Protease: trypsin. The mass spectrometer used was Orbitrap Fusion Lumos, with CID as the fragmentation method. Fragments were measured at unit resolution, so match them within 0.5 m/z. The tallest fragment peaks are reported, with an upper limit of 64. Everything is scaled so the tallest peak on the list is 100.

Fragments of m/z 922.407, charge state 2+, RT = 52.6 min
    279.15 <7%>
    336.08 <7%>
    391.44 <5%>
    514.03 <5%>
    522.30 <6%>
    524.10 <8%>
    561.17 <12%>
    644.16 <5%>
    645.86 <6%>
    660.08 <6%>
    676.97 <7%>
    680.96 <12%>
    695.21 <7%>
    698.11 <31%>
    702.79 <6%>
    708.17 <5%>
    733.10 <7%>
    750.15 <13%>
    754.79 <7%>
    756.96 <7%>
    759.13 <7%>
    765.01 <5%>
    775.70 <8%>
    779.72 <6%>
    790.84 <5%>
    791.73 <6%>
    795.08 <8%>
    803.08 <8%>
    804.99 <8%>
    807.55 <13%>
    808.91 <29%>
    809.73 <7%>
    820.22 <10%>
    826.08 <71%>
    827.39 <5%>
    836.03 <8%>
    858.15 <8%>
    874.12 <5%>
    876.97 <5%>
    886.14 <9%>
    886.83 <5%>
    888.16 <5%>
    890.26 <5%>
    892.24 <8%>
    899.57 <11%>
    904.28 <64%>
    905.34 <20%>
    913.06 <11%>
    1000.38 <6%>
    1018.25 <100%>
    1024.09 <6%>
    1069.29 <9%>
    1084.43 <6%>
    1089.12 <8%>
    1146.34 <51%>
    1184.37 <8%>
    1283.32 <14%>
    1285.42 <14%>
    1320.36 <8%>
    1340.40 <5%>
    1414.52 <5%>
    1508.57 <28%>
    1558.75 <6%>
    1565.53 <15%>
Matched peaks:
279.15 → y2
336.08 → y3
561.17 → y6
680.96 → b7-17
698.11 → b7
733.10 → y8
803.08 → y9-17
820.22 → y9
826.08 → b9
913.06 → p-18^2
1000.38 → y11-18
1018.25 → y11
1089.12 → y12
1146.34 → y13
1283.32 → b14
1340.40 → b15
1508.57 → b17
1565.53 → b18
Ranked matches:
  NPSDNGIGAPTSGDGPAGPY - high
Modifications: none; Chemical formula: C77H114N22O31; Share of listed intensity explained: 49%; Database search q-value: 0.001; From protein: Acidic mammalian chitinase (Chia, Q91XA9); Residues: 275-294; Species: Mus musculus; Peptide ends: one end was not made by the enzyme; Residues the ladder does not order: N1-I7, P10-T11, G13-D14, P16-A17, P19-Y20